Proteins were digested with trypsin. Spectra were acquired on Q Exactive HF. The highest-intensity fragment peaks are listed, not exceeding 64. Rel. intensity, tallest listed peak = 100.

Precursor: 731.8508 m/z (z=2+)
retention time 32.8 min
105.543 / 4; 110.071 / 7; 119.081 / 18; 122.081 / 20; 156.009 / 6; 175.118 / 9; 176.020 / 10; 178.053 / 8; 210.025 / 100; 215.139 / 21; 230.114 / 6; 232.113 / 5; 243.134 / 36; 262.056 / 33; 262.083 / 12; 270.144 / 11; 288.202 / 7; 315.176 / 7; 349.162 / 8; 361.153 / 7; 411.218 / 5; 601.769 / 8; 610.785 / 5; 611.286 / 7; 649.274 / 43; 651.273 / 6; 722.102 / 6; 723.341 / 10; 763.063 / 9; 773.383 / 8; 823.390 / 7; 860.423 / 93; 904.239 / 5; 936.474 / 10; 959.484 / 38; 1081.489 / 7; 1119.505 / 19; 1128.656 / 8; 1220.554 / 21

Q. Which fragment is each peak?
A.
mz,ion
175.118,y1 +R
288.202,y2 +L
773.383,y6
860.423,y7 +S
959.484,y8 +V
1119.505,y9 +C[+57.0215]
1220.554,y10 +T
610.785,y10(2+)
243.134,b2 +LE
601.769,y10-H2O(2+)
215.139,a2
723.341,precursor-NH3(2+)
262.083,int(TC[+57.0215])
361.153,int(TC[+57.0215]V)
611.286,y10(2+) 13C

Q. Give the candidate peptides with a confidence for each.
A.
#1 LETC[+57.0215]VSNNEQLR (prob. 0.99)

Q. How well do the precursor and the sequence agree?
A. Compared with the calculated m/z (731.8514), the error amounts to -0.8 ppm.